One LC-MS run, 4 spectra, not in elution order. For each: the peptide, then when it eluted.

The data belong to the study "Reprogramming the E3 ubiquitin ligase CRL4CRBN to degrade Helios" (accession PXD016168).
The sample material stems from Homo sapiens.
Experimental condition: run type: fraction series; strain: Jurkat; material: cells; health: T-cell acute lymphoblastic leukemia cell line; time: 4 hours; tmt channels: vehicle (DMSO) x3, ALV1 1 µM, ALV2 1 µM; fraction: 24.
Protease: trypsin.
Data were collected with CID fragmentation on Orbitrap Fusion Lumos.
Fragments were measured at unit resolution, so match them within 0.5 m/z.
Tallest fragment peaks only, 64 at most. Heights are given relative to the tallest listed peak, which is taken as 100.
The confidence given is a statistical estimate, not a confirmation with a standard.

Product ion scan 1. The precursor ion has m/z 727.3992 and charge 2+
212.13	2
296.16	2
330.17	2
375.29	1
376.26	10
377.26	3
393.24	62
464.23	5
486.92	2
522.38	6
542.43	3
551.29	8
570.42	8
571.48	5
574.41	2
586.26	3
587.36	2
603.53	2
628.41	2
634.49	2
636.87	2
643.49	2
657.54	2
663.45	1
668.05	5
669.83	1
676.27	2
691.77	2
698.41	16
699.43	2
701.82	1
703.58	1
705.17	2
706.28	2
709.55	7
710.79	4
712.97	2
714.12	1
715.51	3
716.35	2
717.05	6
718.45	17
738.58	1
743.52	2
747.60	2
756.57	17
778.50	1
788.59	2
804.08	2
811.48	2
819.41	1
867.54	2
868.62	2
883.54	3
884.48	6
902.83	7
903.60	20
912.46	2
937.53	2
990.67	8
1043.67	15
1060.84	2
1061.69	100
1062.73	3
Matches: {"(tmt)-NVVTIFSAPNY": "99%"}
Fragment assignments: 296.16 [y_2] | 376.26 [y_3-NH3] | 377.26 [y_3-NH3 isotope] | 393.24 [y_3] | 464.23 [y_4] | 542.43 [b_3] | 551.29 [y_5] | 643.49 [b_4] | 698.41 [y_6] | 699.43 [y_6 isotope] | 718.45 [precursor-H2O 2+] | 756.57 [b_5] | 811.48 [y_7] | 903.60 [b_6] | 912.46 [y_8] | 990.67 [b_7] | 1043.67 [b_8-H2O] | 1061.69 [b_8] | 1062.73 [b_8 isotope]
Elution time: 185.3 minutes

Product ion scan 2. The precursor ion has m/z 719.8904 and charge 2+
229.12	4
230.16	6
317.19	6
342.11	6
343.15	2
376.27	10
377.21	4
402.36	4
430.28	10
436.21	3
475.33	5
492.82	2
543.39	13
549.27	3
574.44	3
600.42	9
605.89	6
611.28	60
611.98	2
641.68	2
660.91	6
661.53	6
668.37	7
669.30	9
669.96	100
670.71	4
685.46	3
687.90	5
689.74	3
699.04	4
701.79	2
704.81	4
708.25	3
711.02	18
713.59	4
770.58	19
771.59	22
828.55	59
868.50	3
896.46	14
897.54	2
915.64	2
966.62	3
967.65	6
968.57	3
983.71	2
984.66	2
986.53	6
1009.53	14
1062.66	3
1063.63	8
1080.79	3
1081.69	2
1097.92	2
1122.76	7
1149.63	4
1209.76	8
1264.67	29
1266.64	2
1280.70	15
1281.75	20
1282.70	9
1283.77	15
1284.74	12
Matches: {"(tmt)-SILGIDSAYDR": "99%"}
Fragment assignments: 317.19 [b_1] | 402.36 [a_2] | 430.28 [b_2] | 436.21 [y_3-NH3] | 543.39 [b_3] | 600.42 [b_4] | 611.28 [y_5] | 708.25 [y_6-H2O] | 711.02 [precursor-H2O 2+] | 713.59 [b_5] | 828.55 [b_6] | 896.46 [y_8] | 915.64 [b_7] | 986.53 [b_8] | 1009.53 [y_9] | 1149.63 [b_9] | 1264.67 [b_10]
Elution time: 97.9 minutes

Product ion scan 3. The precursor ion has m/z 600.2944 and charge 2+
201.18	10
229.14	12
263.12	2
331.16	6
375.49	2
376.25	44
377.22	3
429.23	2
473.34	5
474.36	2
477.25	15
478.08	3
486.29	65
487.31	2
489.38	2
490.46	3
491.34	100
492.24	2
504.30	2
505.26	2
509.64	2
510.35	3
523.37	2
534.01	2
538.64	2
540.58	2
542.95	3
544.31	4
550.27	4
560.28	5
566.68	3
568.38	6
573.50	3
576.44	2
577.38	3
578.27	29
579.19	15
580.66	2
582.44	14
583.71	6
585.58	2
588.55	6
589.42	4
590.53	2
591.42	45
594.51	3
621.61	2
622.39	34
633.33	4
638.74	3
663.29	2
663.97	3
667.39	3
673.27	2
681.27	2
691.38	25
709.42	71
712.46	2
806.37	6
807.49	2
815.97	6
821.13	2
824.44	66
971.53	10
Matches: {"DLFDSMDK(tmt)": "99%"}
Fragment assignments: 201.18 [a_2] | 229.14 [b_2] | 376.25 [b_3 or y_1] | 477.25 [y_6-H2O 2+] | 486.29 [y_6 2+] | 491.34 [y_2] | 492.24 [y_2 isotope] | 550.27 [a_5] | 560.28 [b_5-H2O] | 578.27 [b_5] | 579.19 [b_5 isotope] | 591.42 [precursor-H2O 2+] | 622.39 [y_3] | 691.38 [y_4-H2O or b_6-H2O] | 709.42 [y_4] | 824.44 [y_5] | 971.53 [y_6]
Elution time: 86.6 minutes

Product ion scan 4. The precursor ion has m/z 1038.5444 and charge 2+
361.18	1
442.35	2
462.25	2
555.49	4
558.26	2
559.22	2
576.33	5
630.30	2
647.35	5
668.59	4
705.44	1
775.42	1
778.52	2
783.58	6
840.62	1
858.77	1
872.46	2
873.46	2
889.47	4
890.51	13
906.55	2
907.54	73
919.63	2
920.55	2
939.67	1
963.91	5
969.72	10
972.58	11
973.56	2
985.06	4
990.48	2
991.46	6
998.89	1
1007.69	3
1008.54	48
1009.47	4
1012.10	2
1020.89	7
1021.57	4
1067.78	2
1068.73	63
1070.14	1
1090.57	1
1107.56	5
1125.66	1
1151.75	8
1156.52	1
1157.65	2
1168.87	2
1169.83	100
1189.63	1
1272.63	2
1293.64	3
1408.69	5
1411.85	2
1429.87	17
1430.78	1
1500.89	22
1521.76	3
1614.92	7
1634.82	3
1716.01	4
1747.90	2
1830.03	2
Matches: {"(tmt)-VLLLDGEVTPYANTNNN": "99%"}
Fragment assignments: 361.18 [y_3] | 442.35 [b_2] | 462.25 [y_4] | 555.49 [b_3] | 558.26 [y_5-H2O] | 576.33 [y_5] | 630.30 [y_6-NH3] | 647.35 [y_6] | 668.59 [b_4] | 783.58 [b_5] | 840.62 [b_6] | 889.47 [y_8-H2O] | 890.51 [y_8-NH3] | 907.54 [y_8] | 969.72 [b_7] | 990.48 [y_9-H2O] | 991.46 [y_9-NH3] | 1008.54 [y_9] | 1009.47 [y_9 isotope] | 1068.73 [b_8] | 1107.56 [y_10] | 1151.75 [b_9-H2O] | 1169.83 [b_9] | 1293.64 [y_12] | 1408.69 [y_13] | 1411.85 [b_11-H2O] | 1429.87 [b_11] | 1430.78 [b_11 isotope] | 1500.89 [b_12] | 1521.76 [y_14] | 1614.92 [b_13] | 1634.82 [y_15] | 1716.01 [b_14] | 1747.90 [y_16] | 1830.03 [b_15]
Elution time: 184.4 minutes